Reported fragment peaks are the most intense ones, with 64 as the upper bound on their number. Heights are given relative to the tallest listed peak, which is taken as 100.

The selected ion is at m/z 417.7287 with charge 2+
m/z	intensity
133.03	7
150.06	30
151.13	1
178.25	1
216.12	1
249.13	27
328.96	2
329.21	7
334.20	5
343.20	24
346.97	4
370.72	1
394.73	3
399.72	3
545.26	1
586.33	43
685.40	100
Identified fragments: 150.06 [y1]; 249.13 [y2]; 334.20 [b7-18^2]; 343.20 [b7^2]; 586.33 [b6]; 685.40 [b7]
Sequence: GRTTGIVM - 90%
Modifications: none
Formula: C34H63N11O11S
Share of listed intensity explained: 88%
Bond coverage: 2 of 7
Measured neutral mass: 833.443 Da
Order not shown by the fragments: G1-I6

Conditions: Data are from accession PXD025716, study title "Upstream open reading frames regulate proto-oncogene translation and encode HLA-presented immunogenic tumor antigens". Sampled organism(s): Homo sapiens. Sample details: material: CD34-enriched hematopoietic progenitor cells from mobilized blood; clinical group: benign (no hematological malignancy); extract: HLA class I peptides (W6/32 immunoaffinity); method: nano-LC-MS/MS, Orbitrap Fusion Lumos, CID, positive. No protease was used to prepare these peptides. Spectra were acquired by CID fragmentation.